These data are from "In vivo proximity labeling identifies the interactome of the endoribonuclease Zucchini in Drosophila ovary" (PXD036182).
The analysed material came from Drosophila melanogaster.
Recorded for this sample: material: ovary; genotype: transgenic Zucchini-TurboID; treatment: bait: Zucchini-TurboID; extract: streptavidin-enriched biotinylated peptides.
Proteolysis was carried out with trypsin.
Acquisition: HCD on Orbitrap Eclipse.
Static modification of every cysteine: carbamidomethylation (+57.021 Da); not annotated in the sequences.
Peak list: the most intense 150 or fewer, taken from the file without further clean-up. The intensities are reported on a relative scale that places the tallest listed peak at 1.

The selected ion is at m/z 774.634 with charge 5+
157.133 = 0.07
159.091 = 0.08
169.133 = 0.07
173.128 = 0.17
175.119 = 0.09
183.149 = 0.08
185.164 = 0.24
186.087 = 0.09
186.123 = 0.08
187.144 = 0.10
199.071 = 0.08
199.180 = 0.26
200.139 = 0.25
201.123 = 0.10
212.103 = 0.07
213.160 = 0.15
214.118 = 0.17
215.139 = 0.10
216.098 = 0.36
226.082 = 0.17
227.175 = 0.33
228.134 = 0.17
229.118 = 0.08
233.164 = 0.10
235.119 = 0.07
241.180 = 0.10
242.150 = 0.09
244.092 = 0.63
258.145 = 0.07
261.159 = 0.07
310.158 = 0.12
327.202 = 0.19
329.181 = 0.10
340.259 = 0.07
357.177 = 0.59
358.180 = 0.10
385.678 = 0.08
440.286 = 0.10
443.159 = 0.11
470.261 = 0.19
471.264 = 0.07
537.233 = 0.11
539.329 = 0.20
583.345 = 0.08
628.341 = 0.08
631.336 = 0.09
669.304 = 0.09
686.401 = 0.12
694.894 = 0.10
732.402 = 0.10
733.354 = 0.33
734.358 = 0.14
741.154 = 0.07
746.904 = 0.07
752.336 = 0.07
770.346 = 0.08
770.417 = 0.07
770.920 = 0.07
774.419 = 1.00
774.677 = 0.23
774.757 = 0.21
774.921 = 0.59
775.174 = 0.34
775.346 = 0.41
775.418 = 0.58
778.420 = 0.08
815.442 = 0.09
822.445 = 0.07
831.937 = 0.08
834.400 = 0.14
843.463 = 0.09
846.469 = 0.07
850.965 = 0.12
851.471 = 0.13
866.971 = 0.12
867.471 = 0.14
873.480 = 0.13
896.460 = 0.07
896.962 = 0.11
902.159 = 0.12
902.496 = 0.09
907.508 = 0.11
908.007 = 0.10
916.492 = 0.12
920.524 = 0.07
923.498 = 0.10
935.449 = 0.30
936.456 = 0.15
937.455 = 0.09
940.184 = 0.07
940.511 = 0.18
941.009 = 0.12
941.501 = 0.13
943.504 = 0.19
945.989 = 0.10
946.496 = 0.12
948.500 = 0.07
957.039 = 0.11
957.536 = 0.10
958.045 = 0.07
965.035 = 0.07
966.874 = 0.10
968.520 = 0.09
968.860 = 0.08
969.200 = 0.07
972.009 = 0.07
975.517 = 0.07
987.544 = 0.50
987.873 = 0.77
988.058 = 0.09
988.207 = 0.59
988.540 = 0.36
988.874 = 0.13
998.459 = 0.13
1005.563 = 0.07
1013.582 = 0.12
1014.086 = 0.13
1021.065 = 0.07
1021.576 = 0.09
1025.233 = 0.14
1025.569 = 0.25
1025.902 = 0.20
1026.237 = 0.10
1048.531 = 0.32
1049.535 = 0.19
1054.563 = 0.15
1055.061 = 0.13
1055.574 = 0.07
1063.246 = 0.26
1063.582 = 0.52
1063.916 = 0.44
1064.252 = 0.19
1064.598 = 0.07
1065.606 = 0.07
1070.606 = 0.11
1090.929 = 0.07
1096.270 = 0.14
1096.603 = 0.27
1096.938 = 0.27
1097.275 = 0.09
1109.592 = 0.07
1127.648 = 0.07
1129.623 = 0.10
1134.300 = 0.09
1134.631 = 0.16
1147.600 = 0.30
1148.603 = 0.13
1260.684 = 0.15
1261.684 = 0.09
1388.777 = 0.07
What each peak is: a2 (216.098), b2-H2O (226.082), b2 (244.092), y2-H2O (258.145), internal LVN (327.202), a3 (329.181), internal ILL (340.259), b3 (357.177), b3 13C (358.180), internal LLVN (440.286), b4 (470.261), b4 13C (471.264), y4 (537.233), b5 (583.345), y12++ (694.894), y6 (733.354), y6 13C (734.358), y7 (834.400), y8 (935.449), y8 13C (936.456), y8 13C2 (937.455), y18++ (987.544), y30+++ (1025.233), y30+++ 13C (1025.569), y30+++ 13C2 (1025.902), y30+++ 13C3 (1026.237), y9 (1048.531), y9 13C (1049.535), y31+++ (1063.246), y31+++ 13C (1063.582), y31+++ 13C2 (1063.916), y31+++ 13C3 (1064.252), y32+++ (1096.270), y32+++ 13C (1096.603), y32+++ 13C2 (1096.938), y32+++ 13C3 (1097.275), y10 (1147.600), y10 13C (1148.603), y11 (1260.684), y11 13C (1261.684), y12 (1388.777)
Candidates: {"NEILLVNIGSLSTGGRISATKGDLAKIVLTTPVCTEK": 0.90}
Modifications: only the fixed ones; Monoisotopic mass: 3868.1343 Da; Explained intensity: 36%; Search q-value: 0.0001; Protein's organism: Drosophila melanogaster; Neutral mass: 3868.134 Da